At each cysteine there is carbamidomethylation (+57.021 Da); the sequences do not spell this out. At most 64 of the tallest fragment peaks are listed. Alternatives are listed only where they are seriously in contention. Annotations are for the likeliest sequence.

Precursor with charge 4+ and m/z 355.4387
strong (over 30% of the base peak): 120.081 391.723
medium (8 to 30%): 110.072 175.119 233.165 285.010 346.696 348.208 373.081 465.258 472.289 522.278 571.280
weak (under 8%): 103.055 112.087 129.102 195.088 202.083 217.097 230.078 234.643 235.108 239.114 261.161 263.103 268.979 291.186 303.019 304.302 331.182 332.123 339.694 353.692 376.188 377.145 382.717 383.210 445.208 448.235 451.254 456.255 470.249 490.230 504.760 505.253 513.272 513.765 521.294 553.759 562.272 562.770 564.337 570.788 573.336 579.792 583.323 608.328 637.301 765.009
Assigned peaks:
H immonium 110.072
R-NH3 immonium 112.087
F immonium 120.081
y1 175.119
internal-SN 202.083
internal-FS-H2O 217.097
internal-DN 230.078
a2 233.165
y3^2+ 234.643
internal-FS 235.108
b2 261.161
internal-FD 263.103
y4^2+ 291.186
y5-NH3^2+ 339.694
y5^2+ 348.208
b3 376.188
internal-FDN 377.145
y6-H2O^2+ 382.717
y6-NH3^2+ 383.210
y6^2+ 391.723
y3-NH3 451.254
y7-H2O^2+ 456.255
y7^2+ 465.258
b4 490.230
y8-H2O^2+ 513.272
y8-NH3^2+ 513.765
internal-NLHR 521.294
y8^2+ 522.278
y4-NH3 564.337
y9-H2O^2+ 570.788
y9-NH3^2+ 571.280
y9^2+ 579.792
b5 637.301
Best hit: IFDNFSNLHRR
Reliability: 99%
Molecular formula: C63H95N21O17
Theoretical neutral mass: 1417.7215 Da
Mass error: +3.0 ppm
Backbone bonds with an ion: 8 of 10
Protein: Zinc finger protein 195 (ZNF195, O14628)

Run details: Biological source: Homo sapiens. Digestion of the proteins employed trypsin. Fragmented using HCD.